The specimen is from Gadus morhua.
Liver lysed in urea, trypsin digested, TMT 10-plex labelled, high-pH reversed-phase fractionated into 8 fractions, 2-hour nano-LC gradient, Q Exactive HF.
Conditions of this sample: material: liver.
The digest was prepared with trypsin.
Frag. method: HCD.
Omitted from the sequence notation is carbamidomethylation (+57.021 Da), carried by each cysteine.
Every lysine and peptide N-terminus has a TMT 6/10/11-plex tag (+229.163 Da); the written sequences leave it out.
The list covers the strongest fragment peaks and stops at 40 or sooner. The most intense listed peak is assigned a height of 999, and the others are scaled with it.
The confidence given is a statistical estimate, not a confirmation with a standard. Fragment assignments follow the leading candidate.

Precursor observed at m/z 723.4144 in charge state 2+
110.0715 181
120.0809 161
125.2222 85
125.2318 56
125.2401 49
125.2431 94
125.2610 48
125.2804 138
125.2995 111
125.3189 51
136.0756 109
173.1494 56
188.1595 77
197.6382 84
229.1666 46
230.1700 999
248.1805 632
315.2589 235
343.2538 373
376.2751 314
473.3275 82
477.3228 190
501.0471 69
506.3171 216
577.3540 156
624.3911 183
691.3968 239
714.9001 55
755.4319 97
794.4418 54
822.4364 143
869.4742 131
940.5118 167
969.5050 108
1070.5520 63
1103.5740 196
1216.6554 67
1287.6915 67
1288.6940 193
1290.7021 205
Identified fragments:
376.2751 y1
477.3228 y2
624.3911 y3
755.4319 y4
869.4742 y5
940.5118 y6
1103.5740 y7
343.2538 b1
506.3171 b2
577.3540 b3
691.3968 b4
822.4364 b5
969.5050 b6
1070.5520 b7
315.2589 a1
794.4418 a5
714.9001 precursor-NH3 2+
120.0809 imm. F
136.0756 imm. Y
230.1700 tag ion
Possible peptides:
1. LYANMFTK, 0.99
PTMs: only the fixed ones; Elemental formula: C62[13C]8H110N12[15N]2O16S; Monoisotopic mass: 1444.8154 Da; Precursor mass error: -0.8 ppm; Bonds covered: 7 of 7; Precursor neutral mass: 1444.814 Da; Residues the ladder does not order: none